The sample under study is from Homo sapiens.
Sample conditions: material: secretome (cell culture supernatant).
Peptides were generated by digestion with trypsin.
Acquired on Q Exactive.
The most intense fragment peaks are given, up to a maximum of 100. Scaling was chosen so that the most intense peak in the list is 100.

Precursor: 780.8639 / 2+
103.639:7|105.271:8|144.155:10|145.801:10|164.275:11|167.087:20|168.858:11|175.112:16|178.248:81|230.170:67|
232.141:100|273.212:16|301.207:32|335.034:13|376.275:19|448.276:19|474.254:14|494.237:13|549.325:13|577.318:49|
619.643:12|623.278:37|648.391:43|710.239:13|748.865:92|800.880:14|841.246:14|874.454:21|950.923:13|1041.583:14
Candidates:
* [TMT6plex]-AFEVM[Oxidation]DEFDGR 99%
Chemical formula: C65[13C]4H102N15[15N]O23S | Calculated monoisotopic mass: 1559.7129 Da | Mass error: +0.2 ppm | Explained intensity: 57% | Bond coverage: 6 of 10 | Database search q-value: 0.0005 | Species: Homo sapiens | Measured neutral mass: 1559.713 Da
Fragment assignments:
232.141,y2
494.237,y4
623.278,y5
301.207,b1
448.276,b2
577.318,b3
874.454,b6-64
273.212,a1
549.325,a3
748.865,precursor-64(2+)
230.170,tag ion